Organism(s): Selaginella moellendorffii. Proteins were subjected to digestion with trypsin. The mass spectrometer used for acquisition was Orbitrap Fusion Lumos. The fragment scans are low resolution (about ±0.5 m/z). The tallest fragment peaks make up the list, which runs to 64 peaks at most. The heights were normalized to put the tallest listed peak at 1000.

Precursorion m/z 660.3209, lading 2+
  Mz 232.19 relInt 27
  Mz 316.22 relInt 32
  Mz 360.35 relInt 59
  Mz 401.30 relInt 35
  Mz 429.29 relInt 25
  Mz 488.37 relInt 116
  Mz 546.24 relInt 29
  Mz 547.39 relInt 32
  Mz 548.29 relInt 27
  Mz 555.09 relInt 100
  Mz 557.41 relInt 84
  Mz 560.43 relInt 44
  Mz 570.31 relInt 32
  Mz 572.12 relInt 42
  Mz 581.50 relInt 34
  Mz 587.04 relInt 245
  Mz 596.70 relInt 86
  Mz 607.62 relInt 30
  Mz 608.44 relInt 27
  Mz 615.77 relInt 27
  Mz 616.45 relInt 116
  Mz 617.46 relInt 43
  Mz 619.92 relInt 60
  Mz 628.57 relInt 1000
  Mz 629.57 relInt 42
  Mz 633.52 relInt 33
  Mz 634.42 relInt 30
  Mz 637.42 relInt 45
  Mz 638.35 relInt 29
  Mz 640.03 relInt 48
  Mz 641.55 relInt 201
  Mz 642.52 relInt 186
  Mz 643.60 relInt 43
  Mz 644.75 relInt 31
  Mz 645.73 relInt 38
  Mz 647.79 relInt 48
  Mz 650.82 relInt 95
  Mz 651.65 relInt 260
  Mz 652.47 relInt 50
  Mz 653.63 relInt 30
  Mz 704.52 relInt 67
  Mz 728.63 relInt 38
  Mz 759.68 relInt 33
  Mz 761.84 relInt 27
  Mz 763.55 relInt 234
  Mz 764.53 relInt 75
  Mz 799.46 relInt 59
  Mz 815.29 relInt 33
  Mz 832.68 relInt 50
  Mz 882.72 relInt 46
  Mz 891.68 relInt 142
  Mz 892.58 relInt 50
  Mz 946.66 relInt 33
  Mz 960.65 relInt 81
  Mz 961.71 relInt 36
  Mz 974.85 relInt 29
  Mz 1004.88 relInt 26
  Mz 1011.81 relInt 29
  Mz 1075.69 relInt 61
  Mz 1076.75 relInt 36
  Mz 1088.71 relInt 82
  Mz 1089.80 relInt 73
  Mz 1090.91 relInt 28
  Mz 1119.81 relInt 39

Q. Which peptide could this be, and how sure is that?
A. {"AEDLQFQQGAGR": "almost certain, 99%"}

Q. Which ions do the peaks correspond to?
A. parent-18^2 = 651.65, y7 = 763.55, y8 = 891.68, y5 = 488.37, y6 = 616.45, b5 = 557.41, b10 = 1088.71, b8 = 960.65, y7 isotope = 764.53, b6 = 704.52, y4 = 360.35, b7 = 832.68, y8 isotope = 892.58, y10^2 = 560.43, y6 isotope = 617.46, y10 = 1119.81, b8 isotope = 961.71, a4 = 401.30, b3 = 316.22, b4 = 429.29